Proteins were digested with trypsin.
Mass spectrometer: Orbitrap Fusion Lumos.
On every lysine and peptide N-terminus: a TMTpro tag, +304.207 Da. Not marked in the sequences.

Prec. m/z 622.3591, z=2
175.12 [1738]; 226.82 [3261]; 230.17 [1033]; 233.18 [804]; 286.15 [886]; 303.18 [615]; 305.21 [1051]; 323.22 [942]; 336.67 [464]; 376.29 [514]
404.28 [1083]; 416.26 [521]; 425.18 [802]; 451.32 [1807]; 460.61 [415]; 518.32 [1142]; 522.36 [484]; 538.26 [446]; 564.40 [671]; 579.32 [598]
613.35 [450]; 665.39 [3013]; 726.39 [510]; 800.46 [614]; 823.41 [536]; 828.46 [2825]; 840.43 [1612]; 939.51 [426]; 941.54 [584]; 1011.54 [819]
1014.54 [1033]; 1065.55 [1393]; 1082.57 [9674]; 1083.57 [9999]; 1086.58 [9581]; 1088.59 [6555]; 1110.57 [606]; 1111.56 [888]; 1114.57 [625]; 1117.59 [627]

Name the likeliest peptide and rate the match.
VNFYLAGR
How sure: confident

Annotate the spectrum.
{"y1": 175.12, "y3-NH3": 286.15, "y3": 303.18, "cleaved tag": 305.21, "a1": 376.29, "b1": 404.28, "y4": 416.26, "int. NFY": 425.18, "b2": 518.32, "int. NFYL": 538.26, "y5": 579.32, "prec-H2O²⁺": 613.35, "b3": 665.39, "y6": 726.39, "a4": 800.46, "y7-NH3": 823.41, "b4": 828.46, "y7": 840.43, "b5": 941.54}

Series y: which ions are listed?
y1, y3, y4, y5, y6 and y7.